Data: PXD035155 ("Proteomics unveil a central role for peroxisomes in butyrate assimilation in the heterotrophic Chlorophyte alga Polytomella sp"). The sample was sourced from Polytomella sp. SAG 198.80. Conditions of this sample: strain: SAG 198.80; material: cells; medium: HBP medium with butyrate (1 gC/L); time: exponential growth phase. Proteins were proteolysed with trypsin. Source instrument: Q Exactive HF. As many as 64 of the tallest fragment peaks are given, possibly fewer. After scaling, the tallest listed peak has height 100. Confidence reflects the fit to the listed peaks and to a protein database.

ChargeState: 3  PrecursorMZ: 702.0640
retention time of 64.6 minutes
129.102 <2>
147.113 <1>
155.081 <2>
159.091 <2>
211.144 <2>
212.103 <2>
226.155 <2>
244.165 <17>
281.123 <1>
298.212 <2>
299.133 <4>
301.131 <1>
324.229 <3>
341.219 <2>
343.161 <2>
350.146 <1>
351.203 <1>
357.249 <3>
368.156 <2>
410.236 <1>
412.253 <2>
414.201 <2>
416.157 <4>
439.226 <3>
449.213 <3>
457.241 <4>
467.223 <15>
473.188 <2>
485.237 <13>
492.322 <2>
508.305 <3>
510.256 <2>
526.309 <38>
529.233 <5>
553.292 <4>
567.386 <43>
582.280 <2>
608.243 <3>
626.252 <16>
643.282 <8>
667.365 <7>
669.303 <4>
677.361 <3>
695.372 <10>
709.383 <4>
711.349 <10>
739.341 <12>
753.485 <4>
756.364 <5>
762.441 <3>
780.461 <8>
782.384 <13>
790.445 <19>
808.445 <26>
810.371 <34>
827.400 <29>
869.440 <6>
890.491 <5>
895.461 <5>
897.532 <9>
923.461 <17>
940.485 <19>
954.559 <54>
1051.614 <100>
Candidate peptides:
1. GGWDNLLAIIPGGSSVPLLPK	near certain, 98%
Modified residues: none; Calculated monoisotopic mass: 2103.1728 Da; Mass error: -1.3 ppm; Intensity explained: 72%; Bonds covered: 14 of 20; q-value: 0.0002; Observed mass: 2103.170 Da; Order taken from the database: G1-W3, N5-L6, G13-S14, S15-V16, P17-L18
Explained peaks: 147.11: y1 | 244.17: y2 | 357.25: y3 | 567.39: y5 | 753.49: y7 | 897.53: y9 | 954.56: y10 | 1051.61: y11 | 526.31: y11(2+) | 301.13: b3 | 416.16: b4 | 643.28: b6 | 756.36: b7 | 827.40: b8 | 940.49: b9 | 129.10: y1-18 | 226.16: y2-18 | 412.25: y8-17(2+) | 626.25: b6-17 | 739.34: b7-17 | 810.37: b8-17 | 923.46: b9-17 | 155.08: internal-PG | 211.14: internal-IP | 212.10: internal-PGG | 298.21: internal-LLA | 299.13: internal-PGGS | 324.23: internal-IIP | 341.22: internal-NLL | 343.16: internal-DNL | 485.24: internal-PGGSSV | 159.09: immonium W